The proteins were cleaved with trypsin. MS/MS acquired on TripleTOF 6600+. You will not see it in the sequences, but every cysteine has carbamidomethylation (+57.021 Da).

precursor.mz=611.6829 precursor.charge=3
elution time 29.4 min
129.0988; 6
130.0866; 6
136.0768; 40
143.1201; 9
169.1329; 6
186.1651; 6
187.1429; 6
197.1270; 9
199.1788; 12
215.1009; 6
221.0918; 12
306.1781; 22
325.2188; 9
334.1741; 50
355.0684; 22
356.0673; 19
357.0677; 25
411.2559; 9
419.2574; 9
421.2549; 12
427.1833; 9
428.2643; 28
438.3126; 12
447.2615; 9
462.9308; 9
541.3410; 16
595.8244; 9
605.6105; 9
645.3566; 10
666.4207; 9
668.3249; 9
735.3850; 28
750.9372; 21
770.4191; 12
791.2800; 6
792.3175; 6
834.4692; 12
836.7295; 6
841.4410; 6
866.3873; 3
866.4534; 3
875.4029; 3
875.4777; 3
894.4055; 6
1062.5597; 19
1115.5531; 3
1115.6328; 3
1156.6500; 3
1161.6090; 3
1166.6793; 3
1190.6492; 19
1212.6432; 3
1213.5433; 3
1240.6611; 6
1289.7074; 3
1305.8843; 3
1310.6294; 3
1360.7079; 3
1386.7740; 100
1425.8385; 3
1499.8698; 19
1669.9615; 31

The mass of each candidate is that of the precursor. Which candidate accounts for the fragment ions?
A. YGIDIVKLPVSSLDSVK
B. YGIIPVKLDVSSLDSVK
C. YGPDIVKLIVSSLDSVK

Candidate B. A count of matched b and y ions gives 6 for A, 13 for B and 4 for C.

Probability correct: 99%
Peak assignments: {"y1-NH3+": 130.0866, "imm Y": 136.0768, "internal-PV-CO": 169.1329, "internal-PV": 197.1270, "internal-DV": 215.1009, "b2+": 221.0918, "a3+": 306.1781, "internal-PVK": 325.2188, "b3+": 334.1741, "b4+": 447.2615, "y11++": 595.8244, "y12++": 645.3566, "y7+": 735.3850, "y8+": 834.4692, "y10+": 1062.5597, "y11+": 1190.6492, "y12+": 1289.7074, "y13+": 1386.7740, "y14+": 1499.8698, "y16+": 1669.9615}